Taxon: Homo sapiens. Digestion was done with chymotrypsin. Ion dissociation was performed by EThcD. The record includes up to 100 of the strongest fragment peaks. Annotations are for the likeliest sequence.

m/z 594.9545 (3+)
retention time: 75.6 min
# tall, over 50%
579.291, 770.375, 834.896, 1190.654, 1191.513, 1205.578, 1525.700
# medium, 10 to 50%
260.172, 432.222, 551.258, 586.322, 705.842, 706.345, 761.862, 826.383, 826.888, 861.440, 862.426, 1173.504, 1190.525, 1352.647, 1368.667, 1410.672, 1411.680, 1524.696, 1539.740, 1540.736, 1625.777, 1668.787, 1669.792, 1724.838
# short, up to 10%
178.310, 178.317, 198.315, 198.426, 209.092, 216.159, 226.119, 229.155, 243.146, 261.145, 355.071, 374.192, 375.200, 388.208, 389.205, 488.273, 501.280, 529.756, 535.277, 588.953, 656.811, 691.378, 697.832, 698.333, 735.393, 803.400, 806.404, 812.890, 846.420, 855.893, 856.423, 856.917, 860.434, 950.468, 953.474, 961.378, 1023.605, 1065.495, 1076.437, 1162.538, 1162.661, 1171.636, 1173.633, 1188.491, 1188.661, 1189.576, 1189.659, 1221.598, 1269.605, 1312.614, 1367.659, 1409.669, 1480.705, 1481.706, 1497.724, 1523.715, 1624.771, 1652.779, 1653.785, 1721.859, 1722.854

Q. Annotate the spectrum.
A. 226.12 = b2-NH3+, 243.15 = b2+, 260.17 = c2+, 261.15 = y2+, 374.19 = z3+H+, 375.20 = c3+, 389.21 = y3+, 432.22 = c4+, 488.27 = y4+, 579.29 = c5+, 588.95 = p-H2O+++, 656.81 = c11++, 697.83 = b12++, 698.33 = b12++ 13C, 706.35 = y6+, 735.39 = c6+, 761.86 = b13++, 770.38 = c13++, 803.40 = y7+, 826.38 = b14++, 826.89 = b14++ 13C, 950.47 = y8+, 1065.50 = y9+, 1205.58 = z10+, 1221.60 = y10+, 1312.61 = c11+, 1352.65 = z11+, 1368.67 = y11+, 1409.67 = z12+, 1410.67 = z12+H+, 1411.68 = c12+, 1524.70 = z13+, 1525.70 = z13+H+, 1539.74 = c13+, 1540.74 = c13+ 13C, 1652.78 = z14+, 1653.79 = z14+ 13C

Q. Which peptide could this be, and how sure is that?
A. NKDGFRDFPAM[+15.9949]VQEL
Assignment confidence: 95%

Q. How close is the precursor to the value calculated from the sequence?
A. Theoretical m/z = 594.9542, thus error = +0.6 ppm.

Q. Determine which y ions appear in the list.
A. y2, y3, y4, y6, y7, y8, y9, y10 and y11.

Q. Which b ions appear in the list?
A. b2, b12, b13 and b14.